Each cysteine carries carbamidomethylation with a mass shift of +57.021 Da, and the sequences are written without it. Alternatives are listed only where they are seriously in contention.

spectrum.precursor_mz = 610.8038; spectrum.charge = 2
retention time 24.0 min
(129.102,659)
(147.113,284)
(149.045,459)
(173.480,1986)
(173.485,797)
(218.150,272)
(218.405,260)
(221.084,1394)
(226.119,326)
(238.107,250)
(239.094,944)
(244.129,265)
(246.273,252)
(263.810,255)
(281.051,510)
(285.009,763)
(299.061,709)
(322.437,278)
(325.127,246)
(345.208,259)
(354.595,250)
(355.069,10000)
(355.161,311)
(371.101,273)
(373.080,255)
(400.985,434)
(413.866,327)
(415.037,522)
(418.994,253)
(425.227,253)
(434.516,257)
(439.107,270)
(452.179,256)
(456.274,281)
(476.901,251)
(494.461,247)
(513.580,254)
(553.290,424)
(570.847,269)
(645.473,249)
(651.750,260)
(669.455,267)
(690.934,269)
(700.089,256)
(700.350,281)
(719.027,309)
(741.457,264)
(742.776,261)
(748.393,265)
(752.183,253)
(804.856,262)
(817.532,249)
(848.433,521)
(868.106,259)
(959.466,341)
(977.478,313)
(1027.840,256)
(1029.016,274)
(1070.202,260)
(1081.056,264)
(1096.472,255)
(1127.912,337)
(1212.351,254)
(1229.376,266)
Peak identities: {"y1": 147.113, "y2": 218.150, "y8": 848.433, "y9": 977.478, "y10^2": 553.290, "b2": 244.129, "y1-18": 129.102, "y9-18": 959.466, "b2-18": 226.119, "b3-18": 355.161}
Best match: DKETSEALEAK, probable, 90%
Molecular formula: C50H85N13O22; Calculated monoisotopic mass: 1219.5932 Da; Precursor mass error: -0.1 ppm; Matched intensity: 11%; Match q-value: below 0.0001; Order not shown by the fragments: T4-E9

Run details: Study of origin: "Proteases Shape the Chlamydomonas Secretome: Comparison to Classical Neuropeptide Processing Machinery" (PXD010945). The specimen is from Chlamydomonas reinhardtii. Sample details: material: soluble secretome of mating gametes; extract: SDS-PAGE gel slice, tryptic digest. The peptides result from digestion with trypsin. The instrument in this experiment was Orbitrap Fusion; ions were fragmented by HCD.